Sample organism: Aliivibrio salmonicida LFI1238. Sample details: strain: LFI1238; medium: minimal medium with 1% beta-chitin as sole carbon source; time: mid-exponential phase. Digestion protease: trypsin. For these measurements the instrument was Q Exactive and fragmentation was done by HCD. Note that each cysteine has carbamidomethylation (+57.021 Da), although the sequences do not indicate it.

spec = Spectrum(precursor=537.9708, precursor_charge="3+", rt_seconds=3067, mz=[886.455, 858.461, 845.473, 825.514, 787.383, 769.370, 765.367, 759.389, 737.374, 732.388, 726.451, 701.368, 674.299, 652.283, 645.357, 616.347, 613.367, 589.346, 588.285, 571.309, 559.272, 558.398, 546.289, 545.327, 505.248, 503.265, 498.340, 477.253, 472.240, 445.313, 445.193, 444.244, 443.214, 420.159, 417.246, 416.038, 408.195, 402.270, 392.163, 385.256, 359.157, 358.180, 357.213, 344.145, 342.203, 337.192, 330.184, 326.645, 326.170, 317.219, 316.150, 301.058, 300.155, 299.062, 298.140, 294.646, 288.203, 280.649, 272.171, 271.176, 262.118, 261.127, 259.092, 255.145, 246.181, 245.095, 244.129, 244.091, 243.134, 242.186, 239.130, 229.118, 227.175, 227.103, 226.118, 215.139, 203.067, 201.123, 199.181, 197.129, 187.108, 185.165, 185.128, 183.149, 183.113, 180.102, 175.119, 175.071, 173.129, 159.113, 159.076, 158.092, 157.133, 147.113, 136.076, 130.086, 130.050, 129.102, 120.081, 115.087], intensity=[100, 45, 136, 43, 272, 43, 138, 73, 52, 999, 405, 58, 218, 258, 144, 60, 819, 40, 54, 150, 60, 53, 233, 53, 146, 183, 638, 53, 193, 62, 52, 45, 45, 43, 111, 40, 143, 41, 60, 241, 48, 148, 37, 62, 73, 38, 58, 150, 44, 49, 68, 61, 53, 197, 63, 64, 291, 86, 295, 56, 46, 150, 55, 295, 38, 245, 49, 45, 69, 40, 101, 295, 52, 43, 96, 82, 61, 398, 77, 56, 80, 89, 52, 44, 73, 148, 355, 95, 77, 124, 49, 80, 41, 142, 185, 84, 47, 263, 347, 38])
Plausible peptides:
* DSIKDDIVIDLLPR, confident, 99%
Mods: none
Precursor error: +1.6 ppm
Matched intensity: 36%
Backbone bonds with an ion: 12 of 13
Protein: Recombination-associated protein RdgC (rdgC, B6EK88)
Location: 105-118
Protein's organism: Aliivibrio salmonicida
Assigned peaks: y5 (613.367), y4 (498.340), y6 (726.451), y1 (175.119), y2-NH3 (255.145), y2 (272.171), b7 (787.383), y3 (385.256), b6 (674.299), int(IKDD) (472.240), b8 (886.455), a2 (175.071), y1-NH3 (158.092), int(IDL) (342.203), a7 (759.389), b3 (316.150), b3-H2O (298.140), int(DDI) (344.145), b2 (203.067), b5 (559.272), int(KDD) (359.157), a8 (858.461), b4 (444.244), int(DDIV) (443.214), b7-H2O (769.370), y7 (825.514), int(IKD) (357.213)
Likely also present: IM(ox)FPM(ox)IISVEEIR, charge 3, m/z 537.28; its peaks: b2 (261.127), y2 (288.203), b3 (408.195), y3 (417.246), b4 (505.248), y4 (546.289), y5 (645.357), b5 (652.283), y6 (732.388), b6 (765.367), y7 (845.473)